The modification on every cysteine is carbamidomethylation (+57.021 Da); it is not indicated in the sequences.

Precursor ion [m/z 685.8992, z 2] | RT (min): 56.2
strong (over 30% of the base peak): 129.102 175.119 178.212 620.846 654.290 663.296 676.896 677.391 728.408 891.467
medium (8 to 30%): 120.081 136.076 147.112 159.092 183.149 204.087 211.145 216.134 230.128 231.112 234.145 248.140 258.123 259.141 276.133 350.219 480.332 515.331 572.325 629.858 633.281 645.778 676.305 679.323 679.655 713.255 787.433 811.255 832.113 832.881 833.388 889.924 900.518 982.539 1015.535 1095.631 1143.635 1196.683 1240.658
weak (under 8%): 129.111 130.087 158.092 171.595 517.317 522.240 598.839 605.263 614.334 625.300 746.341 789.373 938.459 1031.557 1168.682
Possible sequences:
1. IPLRYPNAGLTR	confident, 99%
Modifications: none | Mass error: +0.6 ppm | Share of listed intensity explained: 42% | Bond coverage: 7 of 11 | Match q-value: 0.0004 | From protein: Apolipoprotein(a) (LPA, P14417) | Organism: Macaca mulatta | Order not fixed by the main ion series: I1-P2, L3-R4, P6-N7, A8-G9
Peaks accounted for: 175.119 -> y1 | 517.317 -> y5 | 728.408 -> y7 | 891.467 -> y8 | 211.145 -> b2 | 480.332 -> b4 | 982.539 -> b9 | 1095.631 -> b10 | 1196.683 -> b11 | 598.839 -> b11^2+ | 158.092 -> y1-NH3 | 259.141 -> y2-NH3 | 614.334 -> y6-NH3 | 1143.635 -> y10-NH3 | 572.325 -> y10-NH3^2+ | 620.846 -> y11-NH3^2+ | 183.149 -> a2 | 1168.682 -> a11 | 676.896 -> precursor-H2O^2+ | 677.391 -> precursor-NH3^2+ | 136.076 -> imm(Y)

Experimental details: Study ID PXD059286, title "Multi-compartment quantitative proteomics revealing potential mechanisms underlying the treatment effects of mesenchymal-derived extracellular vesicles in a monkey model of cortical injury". Sample organism: Macaca mulatta. Conditions of this sample: material: depleted plasma; health: cortical injury of primary motor cortex; time: 14 days after injury (before second infusion). enzyme=trypsin. Instrument and fragmentation method: Orbitrap Fusion Lumos, HCD.